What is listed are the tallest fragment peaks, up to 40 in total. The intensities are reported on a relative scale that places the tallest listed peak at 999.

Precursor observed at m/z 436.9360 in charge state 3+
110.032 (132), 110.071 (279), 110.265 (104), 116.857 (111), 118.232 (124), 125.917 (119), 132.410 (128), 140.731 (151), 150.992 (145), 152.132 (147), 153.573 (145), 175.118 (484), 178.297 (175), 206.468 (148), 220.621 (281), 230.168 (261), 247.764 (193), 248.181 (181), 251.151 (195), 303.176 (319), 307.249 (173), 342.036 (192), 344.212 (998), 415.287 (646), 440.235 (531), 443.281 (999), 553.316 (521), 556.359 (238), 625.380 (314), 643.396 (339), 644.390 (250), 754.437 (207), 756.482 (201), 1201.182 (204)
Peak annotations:
110.071 immonium H
175.118 y1+
220.621 y3++
230.168 intact tag
251.151 int(LH)
303.176 y2+
344.212 b1+
415.287 a2+
440.235 y3+
443.281 b2+
553.316 y4+
556.359 b3+
625.380 b4-H2O+
643.396 b4+
756.482 b5+
Best hit: (+229.16)-NVLSLLHQR
Conf.: 0.99
Elemental formula: C55[13C]4H102N17[15N]O15
Calculated mass: 1307.7877 Da
Mass error: -1.1 ppm
Explained intensity: 69%
Protein match: Peroxisomal membrane protein PMP34 (Slc25a17, O70579)
Protein's organism: Mus musculus
Residues the ladder does not order: none

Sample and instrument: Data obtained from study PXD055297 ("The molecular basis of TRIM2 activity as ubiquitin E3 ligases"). The study's record names Homo sapiens and Mus musculus. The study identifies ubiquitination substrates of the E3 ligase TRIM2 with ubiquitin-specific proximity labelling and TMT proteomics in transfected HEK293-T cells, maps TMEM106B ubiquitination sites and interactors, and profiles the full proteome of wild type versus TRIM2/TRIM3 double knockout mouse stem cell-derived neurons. Sample conditions: method: TMT isobaric labelling, high pH reversed-phase fractionation, nanoLC-MS/MS DDA; fraction: fraction 7. Proteolysis was carried out with trypsin. The method of fragmentation was HCD.